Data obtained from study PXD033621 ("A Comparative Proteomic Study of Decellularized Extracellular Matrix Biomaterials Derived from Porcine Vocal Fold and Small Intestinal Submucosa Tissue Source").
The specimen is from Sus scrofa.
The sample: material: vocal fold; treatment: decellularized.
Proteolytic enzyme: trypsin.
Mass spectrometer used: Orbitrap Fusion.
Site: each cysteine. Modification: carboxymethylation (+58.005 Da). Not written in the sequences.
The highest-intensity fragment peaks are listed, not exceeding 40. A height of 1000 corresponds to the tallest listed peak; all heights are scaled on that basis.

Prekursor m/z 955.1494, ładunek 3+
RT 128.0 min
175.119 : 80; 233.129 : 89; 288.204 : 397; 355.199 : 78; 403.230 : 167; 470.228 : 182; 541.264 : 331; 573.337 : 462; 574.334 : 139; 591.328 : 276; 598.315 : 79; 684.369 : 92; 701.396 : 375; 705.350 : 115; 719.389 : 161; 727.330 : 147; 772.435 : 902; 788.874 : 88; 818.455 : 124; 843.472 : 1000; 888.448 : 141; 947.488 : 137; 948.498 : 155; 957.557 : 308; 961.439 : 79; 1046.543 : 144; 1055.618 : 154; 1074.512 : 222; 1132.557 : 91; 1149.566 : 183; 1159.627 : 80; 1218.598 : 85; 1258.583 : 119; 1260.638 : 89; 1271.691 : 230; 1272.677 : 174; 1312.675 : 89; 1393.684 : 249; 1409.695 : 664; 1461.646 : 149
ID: GEP(+15.99)GLAGESFLGSSSSISEVLAAQGLDLR
Match confidence: 70%
Runners-up: none
Precursor neutral mass: 2862.426 Da
Labelled peaks: 175.119 -> y1+, 288.204 -> y2+, 403.230 -> y3+, 573.337 -> y5+, 701.396 -> y6+, 772.435 -> y7+, 843.472 -> y8+, 1055.618 -> y10+, 1271.691 -> y12+, 470.228 -> b5+, 541.264 -> b6+, 727.330 -> b8+, 961.439 -> b10+, 1074.512 -> b11+, 684.369 -> y6-NH3+, 1461.646 -> b16-H2O+, 355.199 -> internal P(+15.99)GLA